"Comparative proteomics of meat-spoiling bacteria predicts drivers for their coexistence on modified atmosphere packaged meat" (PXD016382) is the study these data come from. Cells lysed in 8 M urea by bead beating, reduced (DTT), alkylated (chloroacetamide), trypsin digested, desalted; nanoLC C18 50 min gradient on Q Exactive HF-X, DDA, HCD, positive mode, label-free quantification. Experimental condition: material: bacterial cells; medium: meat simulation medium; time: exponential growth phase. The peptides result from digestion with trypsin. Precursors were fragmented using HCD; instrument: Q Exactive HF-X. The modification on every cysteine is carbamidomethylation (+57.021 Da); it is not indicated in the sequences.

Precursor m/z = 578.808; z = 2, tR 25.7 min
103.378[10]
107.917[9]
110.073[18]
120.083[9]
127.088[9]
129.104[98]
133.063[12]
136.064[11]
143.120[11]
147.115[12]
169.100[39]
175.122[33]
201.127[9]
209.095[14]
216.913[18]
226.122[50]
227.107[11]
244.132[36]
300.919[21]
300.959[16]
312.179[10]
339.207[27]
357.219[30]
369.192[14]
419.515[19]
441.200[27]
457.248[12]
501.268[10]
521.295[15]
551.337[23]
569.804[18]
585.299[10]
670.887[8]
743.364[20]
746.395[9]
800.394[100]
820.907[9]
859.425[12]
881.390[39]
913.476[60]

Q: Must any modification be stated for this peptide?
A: Nope.

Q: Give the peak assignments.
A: {"y1": 175.122, "y2": 312.179, "y4": 585.299, "y6": 743.364, "y7": 800.394, "y8": 913.476, "y8^2": 457.248, "y9^2": 521.295, "b2": 244.132, "b3": 357.219, "b2-H2O": 226.122, "b2-NH3": 227.107, "b3-H2O": 339.207, "parent-H2O^2": 569.804, "imm H": 110.073}

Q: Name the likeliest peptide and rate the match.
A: DKLGGTCLHR 0.99

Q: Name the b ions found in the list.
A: b2 and b3.

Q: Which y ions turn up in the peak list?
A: y1, y2, y4, y6, y7, y8 and y9.

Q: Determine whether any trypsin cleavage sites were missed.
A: The missed-cleavage count is 1, with no cut after K2.